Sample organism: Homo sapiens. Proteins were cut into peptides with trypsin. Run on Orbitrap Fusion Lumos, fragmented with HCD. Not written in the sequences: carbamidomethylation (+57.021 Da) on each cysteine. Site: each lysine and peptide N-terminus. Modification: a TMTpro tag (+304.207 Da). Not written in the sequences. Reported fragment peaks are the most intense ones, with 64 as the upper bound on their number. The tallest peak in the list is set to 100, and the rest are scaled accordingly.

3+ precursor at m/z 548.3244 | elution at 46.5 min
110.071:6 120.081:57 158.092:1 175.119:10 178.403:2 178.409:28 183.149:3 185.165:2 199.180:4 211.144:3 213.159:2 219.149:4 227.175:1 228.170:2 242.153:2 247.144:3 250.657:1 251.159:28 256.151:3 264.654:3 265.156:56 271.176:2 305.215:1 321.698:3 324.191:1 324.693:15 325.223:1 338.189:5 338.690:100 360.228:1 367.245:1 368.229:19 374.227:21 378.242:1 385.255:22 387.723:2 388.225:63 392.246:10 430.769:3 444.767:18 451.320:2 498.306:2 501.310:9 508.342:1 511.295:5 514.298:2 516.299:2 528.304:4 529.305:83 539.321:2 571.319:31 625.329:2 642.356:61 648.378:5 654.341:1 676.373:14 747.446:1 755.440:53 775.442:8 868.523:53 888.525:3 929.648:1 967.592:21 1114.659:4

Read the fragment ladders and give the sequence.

The neutral mass is 1641.951 Da for the 3+ precursor at m/z 548.3244.

y-ion series, C-terminus onward, starting at 19.018 (water plus a proton):
y1 175.119: +156.101 = R
y3 385.255: +210.136 = maybe L/I + P; order not shown
y4 514.298: +129.043 = E
y5 571.319: +57.021 = G
y6 642.356: +71.037 = A
y7 755.440: +113.084 = L/I
y8 868.523: +113.083 = L/I
y9 967.592: +99.069 = V
y10 1114.659: +147.067 = F
MH+ minus the last y ion: 528.30 = maybe H + S, after taking off the terminal +304.21; order not shown

The b series is read from the N-terminus and starts from a proton (1.007):
b1 392.246: +391.239 = S with the terminal +304.21
b2 529.305: +137.059 = H
b3 676.373: +147.068 = F
b4 775.442: +99.069 = V
b5 888.525: +113.083 = L/I

Together the steps give SHFVLLAGE[210.136]R, with each open stretch written as its mass. L stands for leucine or isoleucine, which have the same mass.

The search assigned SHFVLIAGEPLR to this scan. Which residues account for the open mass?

- PL: calculated 210.137, observed 210.136
The whole peptide comes to 1641.953 Da, against 1641.951 measured.

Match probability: 99%
Assignments:
y1 +R: 175.119
y3 +PL: 385.255
y4 +E: 514.298
y5 +G: 571.319
y6 +A: 642.356
y7 +I: 755.440
y8 +L: 868.523
y9 +V: 967.592
y10 +F: 1114.659
b1 +S: 392.246
b2 +H: 529.305
b2++: 265.156
b3 +F: 676.373
b3++: 338.690
b4 +V: 775.442
b4++: 388.225
b5 +L: 888.525
b5++: 444.767
b6++ +I: 501.310
y1-NH3: 158.092
y2-NH3: 271.176
y3-H2O: 367.245
y3-NH3: 368.229
y6-NH3: 625.329
b2-H2O: 511.295
b2-H2O++: 256.151
a3: 648.378
a4: 747.446
int(PL-CO): 183.149
int(VL-CO): 185.165
int(LI-CO): 199.180
int(PL): 211.144
int(VL): 213.159
int(FV-CO): 219.149
int(LI): 227.175
int(FV): 247.144
int(FVL): 360.228
immonium H: 110.071
immonium F: 120.081
whole tag: 305.215